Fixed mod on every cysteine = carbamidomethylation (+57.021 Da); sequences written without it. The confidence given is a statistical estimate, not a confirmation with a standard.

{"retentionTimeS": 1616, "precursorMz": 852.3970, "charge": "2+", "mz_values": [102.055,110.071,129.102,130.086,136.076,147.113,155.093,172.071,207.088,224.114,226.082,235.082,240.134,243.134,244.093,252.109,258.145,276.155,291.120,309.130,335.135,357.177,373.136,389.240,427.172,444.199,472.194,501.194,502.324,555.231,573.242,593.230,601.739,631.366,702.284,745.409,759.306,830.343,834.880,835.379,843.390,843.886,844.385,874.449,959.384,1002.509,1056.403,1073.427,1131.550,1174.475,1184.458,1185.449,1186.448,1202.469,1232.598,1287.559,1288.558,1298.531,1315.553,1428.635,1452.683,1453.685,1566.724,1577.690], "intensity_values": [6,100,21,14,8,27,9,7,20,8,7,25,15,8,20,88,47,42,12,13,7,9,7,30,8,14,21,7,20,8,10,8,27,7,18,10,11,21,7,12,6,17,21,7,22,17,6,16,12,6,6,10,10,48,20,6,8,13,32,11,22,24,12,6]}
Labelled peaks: 147.113 [y1 +K], 276.155 [y2 +E], 389.240 [y3 +I], 502.324 [y4 +L], 631.366 [y5 +E], 745.409 [y6 +N], 874.449 [y7 +E], 1002.509 [y9 +GA], 1131.550 [y10 +E], 1232.598 [y11 +T], 1452.683 [y13 +GY], 1566.724 [y14 +N], 252.109 [b2 +HN], 309.130 [b3 +G], 472.194 [b4 +Y], 573.242 [b5 +T], 702.284 [b6 +E], 759.306 [b7 +G], 830.343 [b8 +A], 959.384 [b9 +E], 1073.427 [b10 +N], 1202.469 [b11 +E], 601.739 [b11^2], 1315.553 [b12 +L], 1428.635 [b13 +I], 129.102 [y1-H2O], 130.086 [y1-NH3], 258.145 [y2-H2O], 235.082 [b2-NH3], 291.120 [b3-H2O], 555.231 [b5-H2O], 1056.403 [b10-NH3], 1184.458 [b11-H2O], 1185.449 [b11-NH3], 593.230 [b11-NH3^2], 1298.531 [b12-NH3], 224.114 [a2], 444.199 [a4], 1174.475 [a11], 1287.559 [a12], 843.390 [p-H2O^2], 843.886 [p-NH3^2], 172.071 [int(NG)], 226.082 [int(EN-H2O)], 243.134 [int(EL)], 244.093 [int(EN)], 335.135 [int(NGY)], 357.177 [int(NEL)], 373.136 [int(ENE)], 102.055 [imm E], 110.071 [imm H], 136.076 [imm Y], 844.385 [p-NH3^2 M+1], 1186.448 [b11-NH3 M+1], 1288.558 [a12 M+1], 1453.685 [y13 M+1]
Matches:
* HNGYTEGAENELIEK - 99%
Mods: none | Elemental formula: C72H110N20O28 | Matched intensity: 93% | Bonds covered: 14 of 14 | Order taken from the database: none

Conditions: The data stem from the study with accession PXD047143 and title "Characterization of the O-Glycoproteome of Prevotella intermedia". Source organism: Prevotella intermedia ATCC 25611 = DSM 20706. Sample conditions: strain: ATCC 25611. Protease: trypsin. Mass spectrometer: Orbitrap Fusion Lumos.